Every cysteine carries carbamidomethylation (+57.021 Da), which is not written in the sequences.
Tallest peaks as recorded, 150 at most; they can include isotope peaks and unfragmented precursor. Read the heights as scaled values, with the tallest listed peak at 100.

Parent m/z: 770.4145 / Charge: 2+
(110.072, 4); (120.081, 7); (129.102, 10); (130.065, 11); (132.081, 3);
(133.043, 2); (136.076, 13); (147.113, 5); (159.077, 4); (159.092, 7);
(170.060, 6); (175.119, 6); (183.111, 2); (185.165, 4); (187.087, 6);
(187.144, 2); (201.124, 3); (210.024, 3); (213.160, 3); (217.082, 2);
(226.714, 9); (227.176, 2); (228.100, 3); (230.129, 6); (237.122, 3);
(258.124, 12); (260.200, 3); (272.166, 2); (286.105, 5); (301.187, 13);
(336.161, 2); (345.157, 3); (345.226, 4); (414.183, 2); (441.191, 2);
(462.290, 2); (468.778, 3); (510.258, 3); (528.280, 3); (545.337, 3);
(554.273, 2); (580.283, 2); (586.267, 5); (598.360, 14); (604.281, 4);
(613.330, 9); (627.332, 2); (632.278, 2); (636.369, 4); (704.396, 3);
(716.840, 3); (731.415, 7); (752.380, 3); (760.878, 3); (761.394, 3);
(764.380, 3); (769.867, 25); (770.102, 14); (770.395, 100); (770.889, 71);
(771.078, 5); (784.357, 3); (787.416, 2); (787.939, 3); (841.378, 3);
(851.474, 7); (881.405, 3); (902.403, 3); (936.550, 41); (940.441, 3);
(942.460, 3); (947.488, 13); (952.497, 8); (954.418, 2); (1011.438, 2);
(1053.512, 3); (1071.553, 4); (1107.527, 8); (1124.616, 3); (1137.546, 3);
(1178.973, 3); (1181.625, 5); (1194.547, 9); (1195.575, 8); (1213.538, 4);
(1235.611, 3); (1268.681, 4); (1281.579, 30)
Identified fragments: 129.102 y1-18; 147.113 y1; 159.077 b2; 272.166 b3; 301.187 y3; 468.778 y10^2+; 586.267 b7-18; 598.360 y6; 604.281 b7; 761.394 parent-18^2+; 936.550 y10; 942.460 b11; 1124.616 y12; 1181.625 y13; 1268.681 y14
Sequences that fit:
1. TGLSGGMPGALPSLPGK, 99%
Mods: none | Mass error: +1.2 ppm | Share of listed intensity explained: 18% | Bonds covered: 8 of 16 | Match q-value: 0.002 | Measured neutral mass: 1538.814 Da | Order not shown by the fragments: T1-G2, G6-M7, P8-L11, P12-L14, P15-G16

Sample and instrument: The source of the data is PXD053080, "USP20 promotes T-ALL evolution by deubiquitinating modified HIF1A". Material from Homo sapiens was analysed. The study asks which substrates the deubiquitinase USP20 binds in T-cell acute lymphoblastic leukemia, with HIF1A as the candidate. Experimental condition: material: cell lysate immunoprecipitate; genotype: USP20-Flag overexpression; treatment: anti-Flag (USP20-Flag) pull-down. Enzyme used for proteolysis: trypsin. Data were collected on Orbitrap Exploris 480. These are deconvoluted peaks, so an ion of higher charge, the precursor included, can appear at its 1+ m/z.